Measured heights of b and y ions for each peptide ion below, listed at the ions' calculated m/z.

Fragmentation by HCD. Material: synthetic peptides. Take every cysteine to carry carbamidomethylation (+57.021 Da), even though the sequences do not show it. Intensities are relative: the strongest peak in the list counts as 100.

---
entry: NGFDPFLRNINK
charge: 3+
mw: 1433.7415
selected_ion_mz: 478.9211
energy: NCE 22
mz: [147.113, 172.072, 261.156, 319.140, 322.696, 374.240, 379.238, 434.167, 452.772, 501.298, 558.812, 632.346, 644.384, 660.857, 757.468]
i: [3, 9, 4, 7, 1, 2, 1, 3, 2, 100, 62, 33, 1, 40, 1]
assignment: ["y(1)", "b(2)", "y(2)", "b(3)", "y(5) 2+", "y(3)", "y(6) 2+", "b(4)", "y(7) 2+", "y(8) 2+", "y(9) 2+", "y(10) 2+", "y(5)", "y(11) 2+", "y(6)"]

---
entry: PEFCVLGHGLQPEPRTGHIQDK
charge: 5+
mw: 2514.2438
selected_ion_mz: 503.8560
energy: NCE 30
mz: [147.113, 227.103, 252.145, 262.140, 351.193, 374.171, 390.198, 426.558, 470.721, 499.232, 503.282, 526.286, 534.202, 555.774, 571.632, 573.287, 590.640, 619.803, 628.334, 633.270, 639.333, 640.341, 661.357, 671.664, 703.363, 714.701, 788.416, 1051.564]
i: [21, 53, 6, 18, 62, 14, 13, 13, 7, 19, 21, 100, 21, 10, 19, 14, 31, 21, 30, 19, 68, 20, 27, 9, 6, 25, 24, 4]
assignment: ["y(1)", "b(2)", "y(4) 2+", "y(2)", "y(9) 3+", "b(3)", "y(3)", "y(11) 3+", "b(8) 2+", "b(9) 2+", "y(4)", "y(9) 2+", "b(4)", "b(10) 2+", "y(15) 3+", "b(15) 3+", "y(16) 3+", "b(11) 2+", "y(17) 3+", "b(5)", "y(11) 2+", "y(5)", "y(18) 3+", "b(18) 3+", "y(12) 2+", "y(19) 3+", "y(14) 2+", "y(9)"]

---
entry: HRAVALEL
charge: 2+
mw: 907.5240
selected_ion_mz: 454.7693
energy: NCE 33
mz: [132.102, 232.640, 261.145, 268.159, 294.167, 324.701, 365.204, 389.222, 464.273, 535.310, 648.394, 771.472, 777.437]
i: [50, 6, 4, 37, 9, 25, 3, 19, 19, 100, 78, 5, 42]
assignment: ["y(1)", "b(4) 2+", "y(2)", "b(5) 2+", "b(2)", "b(6) 2+", "b(3)", "b(7) 2+", "b(4)", "b(5)", "b(6)", "y(7)", "b(7)"]

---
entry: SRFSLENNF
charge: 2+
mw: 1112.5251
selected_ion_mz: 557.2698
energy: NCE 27
mz: [166.086, 239.624, 244.140, 280.129, 296.166, 360.687, 391.209, 394.172, 417.709, 474.730, 478.241, 523.215, 591.325, 636.299, 720.367, 723.331, 834.410, 870.399, 948.453]
i: [46, 1, 16, 23, 1, 8, 9, 9, 10, 23, 26, 3, 90, 1, 100, 1, 79, 1, 54]
assignment: ["y(1)", "b(4) 2+", "b(2)", "y(2)", "b(5) 2+", "b(6) 2+", "b(3)", "y(3)", "b(7) 2+", "b(8) 2+", "b(4)", "y(4)", "b(5)", "y(5)", "b(6)", "y(6)", "b(7)", "y(7)", "b(8)"]

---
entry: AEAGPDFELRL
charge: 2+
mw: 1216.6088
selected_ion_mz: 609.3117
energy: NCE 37
mz: [132.102, 201.087, 272.124, 288.203, 329.146, 339.203, 401.287, 445.243, 473.753, 509.272, 530.330, 677.398, 792.425, 889.478, 946.499, 1017.536, 1146.579]
i: [2, 100, 11, 18, 3, 1, 45, 48, 8, 1, 32, 90, 70, 61, 75, 80, 2]
assignment: ["y(1)", "b(2)", "b(3)", "y(2)", "b(4)", "y(5) 2+", "y(3)", "y(7) 2+", "y(8) 2+", "y(9) 2+", "y(4)", "y(5)", "y(6)", "y(7)", "y(8)", "y(9)", "y(10)"]

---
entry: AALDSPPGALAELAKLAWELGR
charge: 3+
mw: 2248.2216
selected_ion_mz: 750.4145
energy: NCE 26
mz: [143.081, 175.119, 232.140, 256.166, 345.224, 371.193, 458.225, 474.267, 555.277, 660.346, 678.885, 703.388, 731.383, 735.427, 770.946, 799.457, 844.468, 847.983, 893.473, 896.509, 940.025, 972.562, 997.539, 1043.600, 1054.081, 1156.684, 1285.726, 1356.763, 1694.959]
i: [6, 2, 1, 7, 1, 8, 8, 1, 2, 1, 2, 1, 3, 2, 1, 2, 3, 29, 1, 100, 49, 1, 52, 2, 10, 1, 1, 1, 1]
assignment: ["b(2)", "y(1)", "y(2)", "b(3)", "y(3)", "b(4)", "b(5)", "y(4)", "b(6)", "y(5)", "y(12) 2+", "b(15) 2+", "y(6)", "y(13) 2+", "y(14) 2+", "y(15) 2+", "y(7)", "y(16) 2+", "b(10)", "y(17) 2+", "y(18) 2+", "y(8)", "y(19) 2+", "y(9)", "y(20) 2+", "y(10)", "y(11)", "y(12)", "y(16)"]

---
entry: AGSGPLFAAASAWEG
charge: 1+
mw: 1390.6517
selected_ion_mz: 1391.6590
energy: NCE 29
mz: [391.161, 483.256, 630.325, 701.362, 772.399, 843.436, 930.468, 1001.505, 1187.584, 1316.627]
i: [15, 32, 75, 87, 100, 71, 48, 42, 34, 37]
assignment: ["y(3)", "b(6)", "b(7)", "b(8)", "b(9)", "b(10)", "b(11)", "b(12)", "b(13)", "b(14)"]

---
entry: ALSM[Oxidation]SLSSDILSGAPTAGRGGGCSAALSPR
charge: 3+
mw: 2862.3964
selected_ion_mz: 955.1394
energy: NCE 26
mz: [175.119, 185.128, 272.160, 359.204, 419.196, 506.228, 543.325, 614.362, 619.312, 623.309, 658.828, 706.344, 709.352, 757.878, 793.397, 821.908, 865.424, 908.403, 916.465, 918.446, 921.966, 975.468, 978.508, 1021.487, 1032.489, 1036.021, 1079.537, 1123.053, 1134.571, 1179.595, 1221.603, 1223.111, 1296.623, 1296.629, 1340.145, 1349.662]
i: [1, 7, 7, 1, 6, 8, 1, 1, 8, 7, 3, 4, 1, 50, 10, 38, 64, 5, 1, 1, 58, 1, 26, 5, 2, 27, 45, 100, 3, 26, 1, 33, 4, 4, 8, 2]
assignment: ["y(1)", "b(2)", "b(3)", "y(3)", "b(4)", "b(5)", "y(5)", "y(6)", "b(6)", "y(13) 2+", "y(14) 2+", "b(7)", "y(15) 2+", "y(16) 2+", "y(17) 2+", "y(18) 2+", "y(19) 2+", "b(9)", "b(19) 2+", "y(9)", "y(20) 2+", "y(10)", "y(21) 2+", "b(10)", "y(11)", "y(22) 2+", "y(23) 2+", "y(24) 2+", "b(11)", "y(25) 2+", "b(12)", "y(26) 2+", "b(28) 2+", "y(27) 2+", "y(28) 2+", "b(14)"]

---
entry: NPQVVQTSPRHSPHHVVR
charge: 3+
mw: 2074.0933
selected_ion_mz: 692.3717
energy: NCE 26
mz: [175.119, 212.103, 340.162, 439.230, 538.298, 611.339, 666.344, 666.357, 705.379, 744.426, 769.408, 818.943, 868.477, 932.506]
i: [3, 5, 21, 29, 6, 7, 8, 8, 25, 4, 39, 100, 78, 31]
assignment: ["y(1)", "b(2)", "b(3)", "b(4)", "b(5)", "y(10) 2+", "b(12) 2+", "b(6)", "y(12) 2+", "y(6)", "y(13) 2+", "y(14) 2+", "y(15) 2+", "y(16) 2+"]

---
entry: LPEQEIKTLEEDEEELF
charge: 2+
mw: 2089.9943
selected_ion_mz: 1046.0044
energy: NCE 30
mz: [166.086, 211.144, 279.170, 340.187, 408.213, 468.245, 537.255, 591.324, 597.288, 655.846, 710.372, 713.359, 777.880, 838.467, 842.402, 906.923, 939.515, 940.936, 963.465, 989.462, 1052.599, 1181.641, 1310.684, 1381.637, 1425.711, 1494.721, 1554.753, 1683.796]
i: [40, 25, 64, 25, 6, 23, 3, 5, 99, 13, 88, 46, 45, 27, 81, 100, 25, 6, 13, 3, 24, 33, 18, 7, 16, 3, 10, 8]
assignment: ["y(1)", "b(2)", "y(2)", "b(3)", "y(3)", "b(4)", "y(4)", "b(10) 2+", "b(5)", "b(11) 2+", "b(6)", "b(12) 2+", "b(13) 2+", "b(7)", "b(14) 2+", "b(15) 2+", "b(8)", "y(15) 2+", "b(16) 2+", "y(16) 2+", "b(9)", "b(10)", "b(11)", "y(11)", "b(12)", "y(12)", "b(13)", "b(14)"]

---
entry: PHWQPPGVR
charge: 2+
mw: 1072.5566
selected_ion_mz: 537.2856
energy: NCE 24
mz: [175.119, 235.119, 421.198, 428.262, 488.759, 525.314, 549.257, 653.373, 839.452, 899.452, 976.511]
i: [5, 95, 11, 3, 56, 62, 26, 32, 100, 1, 3]
assignment: ["y(1)", "b(2)", "b(3)", "y(4)", "y(8) 2+", "y(5)", "b(4)", "y(6)", "y(7)", "b(8)", "y(8)"]

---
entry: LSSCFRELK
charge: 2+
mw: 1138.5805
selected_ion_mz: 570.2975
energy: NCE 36
mz: [147.113, 201.123, 260.197, 389.239, 426.723, 448.186, 470.239, 513.755, 545.341, 692.409, 751.356, 852.440, 880.398, 939.472, 993.482, 1026.504]
i: [38, 24, 26, 4, 12, 1, 34, 43, 11, 28, 6, 53, 37, 98, 11, 100]
assignment: ["y(1)", "b(2)", "y(2)", "y(3)", "y(6) 2+", "b(4)", "y(7) 2+", "y(8) 2+", "y(4)", "y(5)", "b(6)", "y(6)", "b(7)", "y(7)", "b(8)", "y(8)"]

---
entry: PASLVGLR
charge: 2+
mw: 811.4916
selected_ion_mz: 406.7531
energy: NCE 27
mz: [169.097, 175.119, 256.129, 345.224, 369.213, 444.293, 557.377, 644.409, 715.446]
i: [46, 15, 13, 18, 7, 25, 16, 100, 75]
assignment: ["b(2)", "y(1)", "b(3)", "y(3)", "b(4)", "y(4)", "y(5)", "y(6)", "y(7)"]